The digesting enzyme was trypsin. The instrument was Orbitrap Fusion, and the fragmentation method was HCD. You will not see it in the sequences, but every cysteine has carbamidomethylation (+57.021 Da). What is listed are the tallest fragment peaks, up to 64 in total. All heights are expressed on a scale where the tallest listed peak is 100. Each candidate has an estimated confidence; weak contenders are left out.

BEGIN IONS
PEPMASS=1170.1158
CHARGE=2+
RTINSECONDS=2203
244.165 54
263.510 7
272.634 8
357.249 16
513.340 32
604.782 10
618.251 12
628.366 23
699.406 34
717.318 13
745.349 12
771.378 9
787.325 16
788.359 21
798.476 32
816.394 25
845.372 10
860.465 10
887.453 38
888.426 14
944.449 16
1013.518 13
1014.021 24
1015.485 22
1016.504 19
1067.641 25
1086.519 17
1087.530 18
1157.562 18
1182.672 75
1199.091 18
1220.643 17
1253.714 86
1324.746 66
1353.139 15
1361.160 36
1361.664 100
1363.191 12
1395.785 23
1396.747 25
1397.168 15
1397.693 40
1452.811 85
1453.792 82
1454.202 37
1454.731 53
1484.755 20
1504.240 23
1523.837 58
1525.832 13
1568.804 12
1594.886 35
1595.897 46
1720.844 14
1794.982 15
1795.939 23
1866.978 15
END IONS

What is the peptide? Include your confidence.
VVGSMAAEAAGAAAN[+0.9840]GLVVAN[+0.9840]GVIPK
Certainty: very high

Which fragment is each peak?
244.165 (y2) | 357.249 (y3) | 513.340 (y5) | 628.366 (y6) | 699.406 (y7) | 798.476 (y8) | 1067.641 (y11) | 1182.672 (y12) | 1253.714 (y13) | 1324.746 (y14) | 1395.785 (y15) | 1452.811 (y16) | 1523.837 (y17) | 1594.886 (y18) | 1794.982 (y20) | 745.349 (b8) | 816.394 (b9) | 944.449 (b11) | 1015.485 (b12) | 1086.519 (b13) | 1157.562 (b14) | 1087.530 (b13 13C) | 1595.897 (y18 13C)

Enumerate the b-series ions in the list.
b8, b9, b11, b12, b13 and b14.

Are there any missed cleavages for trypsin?
Count: 0.